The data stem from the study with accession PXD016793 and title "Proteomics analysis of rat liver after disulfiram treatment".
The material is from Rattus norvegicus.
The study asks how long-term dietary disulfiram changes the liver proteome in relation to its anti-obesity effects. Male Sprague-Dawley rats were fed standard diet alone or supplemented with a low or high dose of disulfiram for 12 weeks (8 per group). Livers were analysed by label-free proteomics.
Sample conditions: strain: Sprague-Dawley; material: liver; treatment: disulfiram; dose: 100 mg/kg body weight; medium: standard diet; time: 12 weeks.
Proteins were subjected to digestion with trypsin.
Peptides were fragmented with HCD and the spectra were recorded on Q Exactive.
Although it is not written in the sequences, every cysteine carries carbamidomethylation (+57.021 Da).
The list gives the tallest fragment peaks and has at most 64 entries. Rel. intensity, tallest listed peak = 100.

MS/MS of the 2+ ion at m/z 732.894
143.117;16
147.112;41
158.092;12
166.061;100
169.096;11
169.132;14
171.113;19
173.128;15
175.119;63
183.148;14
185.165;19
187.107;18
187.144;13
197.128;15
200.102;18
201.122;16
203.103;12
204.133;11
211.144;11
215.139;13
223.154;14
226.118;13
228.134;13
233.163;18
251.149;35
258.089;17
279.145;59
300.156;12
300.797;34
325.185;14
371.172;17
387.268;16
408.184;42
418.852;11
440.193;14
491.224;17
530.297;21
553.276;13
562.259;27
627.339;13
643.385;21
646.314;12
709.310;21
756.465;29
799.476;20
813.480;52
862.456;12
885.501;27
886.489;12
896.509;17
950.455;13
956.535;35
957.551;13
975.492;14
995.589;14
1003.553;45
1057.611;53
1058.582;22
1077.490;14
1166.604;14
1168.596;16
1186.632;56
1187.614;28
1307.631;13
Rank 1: (+27.99)-HLETAEILGANIR
Certainty: 90%
Modifications: formylation on the N-terminus
Monoisotopic mass: 1463.7732 Da
Bonds covered: 9 of 12
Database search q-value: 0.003
From protein: Hydroxyacid-oxoacid transhydrogenase, mitochondrial (Adhfe1, Q4QQW3)
Position in protein: 380-392
Stretches of unproven order: G9-I12
Peak identities:
b1 166.061
y1 175.119
b2 279.145
y11 1186.632
y10 1057.611
b3 408.184
y9 956.535
a2 251.149
y7 756.465
b5-H2O 562.259
y8 885.501
y5 530.297
b6 709.310
y6 643.385
internal LG 171.113
b4-H2O 491.224
internal LG-CO 143.117
internal NI 228.134
y1-NH3 158.092